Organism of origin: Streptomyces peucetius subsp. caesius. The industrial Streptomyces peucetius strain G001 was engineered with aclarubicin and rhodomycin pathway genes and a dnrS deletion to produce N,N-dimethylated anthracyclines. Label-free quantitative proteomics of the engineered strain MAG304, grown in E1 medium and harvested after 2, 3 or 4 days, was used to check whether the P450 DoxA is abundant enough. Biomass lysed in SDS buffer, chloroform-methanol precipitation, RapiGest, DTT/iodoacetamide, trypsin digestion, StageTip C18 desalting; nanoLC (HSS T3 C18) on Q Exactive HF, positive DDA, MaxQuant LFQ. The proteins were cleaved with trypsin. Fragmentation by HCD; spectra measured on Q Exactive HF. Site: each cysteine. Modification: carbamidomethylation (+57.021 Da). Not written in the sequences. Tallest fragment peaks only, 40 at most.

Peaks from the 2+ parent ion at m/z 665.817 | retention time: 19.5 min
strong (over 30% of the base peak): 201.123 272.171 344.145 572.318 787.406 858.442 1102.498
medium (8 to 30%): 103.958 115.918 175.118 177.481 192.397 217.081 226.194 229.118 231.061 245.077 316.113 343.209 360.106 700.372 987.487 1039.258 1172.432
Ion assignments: 175.118 -> y1 +R | 272.171 -> y2 +P | 343.209 -> y3 +A | 572.318 -> y5 +TQ | 700.372 -> y6 +Q | 787.406 -> y7 +S | 858.442 -> y8 +A | 987.487 -> y9 +E | 1102.498 -> y10 +D | 229.118 -> b2 +LD | 344.145 -> b3 +D | 201.123 -> a2 | 217.081 -> internal DE-CO | 231.061 -> internal DD | 245.077 -> internal DE | 316.113 -> internal DEA | 360.106 -> internal DDE
Proposed peptide: LDDEASQTQAPR
Confidence in the match: 99%
Chemical formula: C53H87N17O23
Calculated mass: 1329.6161 Da
Neutral mass: 1329.619 Da